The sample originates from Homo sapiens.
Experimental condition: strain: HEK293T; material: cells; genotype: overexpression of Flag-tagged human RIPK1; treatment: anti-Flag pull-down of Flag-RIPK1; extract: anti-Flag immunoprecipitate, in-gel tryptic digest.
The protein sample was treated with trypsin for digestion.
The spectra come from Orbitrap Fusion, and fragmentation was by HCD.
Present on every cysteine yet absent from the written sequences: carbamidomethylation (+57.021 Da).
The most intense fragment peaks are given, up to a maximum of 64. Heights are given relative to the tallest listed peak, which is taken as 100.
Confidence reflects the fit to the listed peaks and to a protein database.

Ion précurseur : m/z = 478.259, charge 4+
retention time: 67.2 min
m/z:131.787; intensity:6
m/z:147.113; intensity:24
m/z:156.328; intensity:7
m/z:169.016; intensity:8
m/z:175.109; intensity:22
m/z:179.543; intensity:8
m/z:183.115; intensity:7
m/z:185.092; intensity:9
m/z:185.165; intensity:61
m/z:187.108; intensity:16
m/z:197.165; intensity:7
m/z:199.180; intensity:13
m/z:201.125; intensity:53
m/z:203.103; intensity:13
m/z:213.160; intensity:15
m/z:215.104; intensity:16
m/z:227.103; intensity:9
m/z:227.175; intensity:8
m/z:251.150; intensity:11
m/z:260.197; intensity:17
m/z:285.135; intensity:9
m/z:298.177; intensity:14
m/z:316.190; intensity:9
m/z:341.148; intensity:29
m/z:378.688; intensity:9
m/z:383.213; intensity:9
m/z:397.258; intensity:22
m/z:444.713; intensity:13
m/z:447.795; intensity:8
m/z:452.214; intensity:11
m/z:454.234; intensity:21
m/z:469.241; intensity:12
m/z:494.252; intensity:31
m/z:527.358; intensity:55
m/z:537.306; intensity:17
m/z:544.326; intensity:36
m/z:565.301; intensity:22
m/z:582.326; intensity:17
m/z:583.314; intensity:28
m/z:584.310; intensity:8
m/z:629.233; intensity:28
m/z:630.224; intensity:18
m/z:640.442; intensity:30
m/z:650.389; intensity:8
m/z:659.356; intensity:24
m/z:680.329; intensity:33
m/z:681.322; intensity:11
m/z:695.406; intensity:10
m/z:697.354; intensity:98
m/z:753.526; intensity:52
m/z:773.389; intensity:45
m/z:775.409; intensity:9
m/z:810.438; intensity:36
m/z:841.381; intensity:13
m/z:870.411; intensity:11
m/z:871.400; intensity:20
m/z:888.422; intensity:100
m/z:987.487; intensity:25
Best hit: DLKPENILVDNDFHIK (0.99)
Formula: C86H136N22O27
Theoretical neutral mass: 1908.9945 Da
Bonds covered: 11 of 15
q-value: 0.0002
Protein: Receptor-interacting serine/threonine-protein kinase 1 (RIPK1, Q13546)
Protein positions: 138-153
Protein's organism: Homo sapiens
Order taken from the database: D1-E5
Assigned peaks:
mz,ion
888.422,y7
697.354,b6
185.165,int. LV-CO
201.125,a2
773.389,y6
544.326,y4
810.438,b7
680.329,b6-NH3
494.252,y8 2+
341.148,int. PEN
583.314,b5
987.487,y8
147.113,y1
659.356,y5
397.258,y3
565.301,b5-H2O
454.234,int. PENI
871.400,y7-NH3
260.197,y2
215.104,int. VD
187.108,int. VD-CO
213.160,int. LV
199.180,int. IL-CO
444.713,y7 2+
469.241,int. KPEN
870.411,y7-H2O
251.150,int. HI
227.103,int. PE
285.135,int. FH
378.688,y6-NH3 2+
227.175,int. IL